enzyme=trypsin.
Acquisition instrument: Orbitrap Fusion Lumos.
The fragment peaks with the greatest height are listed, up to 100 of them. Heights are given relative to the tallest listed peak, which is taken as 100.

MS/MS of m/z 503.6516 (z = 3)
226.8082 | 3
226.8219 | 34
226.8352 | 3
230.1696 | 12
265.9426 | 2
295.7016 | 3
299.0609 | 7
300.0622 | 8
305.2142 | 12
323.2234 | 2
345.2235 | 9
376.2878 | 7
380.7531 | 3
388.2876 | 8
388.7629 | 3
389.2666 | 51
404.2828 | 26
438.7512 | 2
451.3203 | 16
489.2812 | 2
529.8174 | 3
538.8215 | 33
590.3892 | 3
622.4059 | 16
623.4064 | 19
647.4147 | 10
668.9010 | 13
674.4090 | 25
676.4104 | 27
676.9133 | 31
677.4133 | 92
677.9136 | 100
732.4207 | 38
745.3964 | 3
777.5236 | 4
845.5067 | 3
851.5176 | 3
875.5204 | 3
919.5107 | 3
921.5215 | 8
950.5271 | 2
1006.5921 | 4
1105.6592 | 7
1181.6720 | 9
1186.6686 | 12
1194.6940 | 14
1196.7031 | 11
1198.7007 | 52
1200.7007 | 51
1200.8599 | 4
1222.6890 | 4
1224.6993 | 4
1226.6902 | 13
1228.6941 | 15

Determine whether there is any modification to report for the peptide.
Yes, modified as follows: a TMTpro tag on the N-terminus and a TMTpro tag on K8.

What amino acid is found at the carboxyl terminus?
Lysine, written K.

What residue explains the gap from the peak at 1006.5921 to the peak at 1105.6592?
Observed difference: 99.0671. Matching residue: valine (V). Residue mass: 99.0684.

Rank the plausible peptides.
[TMTpro]-VVNDLGRK[TMTpro]
Match probability: 99%

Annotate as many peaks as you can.
389.2666 y4^2 | 732.4207 b4 | 404.2828 b1 | 451.3203 y1 | 305.2142 tag ion | 647.4147 y3-NH3 | 376.2878 a1 | 1105.6592 y7 | 777.5236 y4 | 1006.5921 y6 | 590.3892 y2-NH3 | 529.8174 b7^2 | 875.5204 y5-NH3 | 845.5067 b5 | 295.7016 y2-NH3^2 | 380.7531 y4-NH3^2

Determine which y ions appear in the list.
y1, y4, y6 and y7.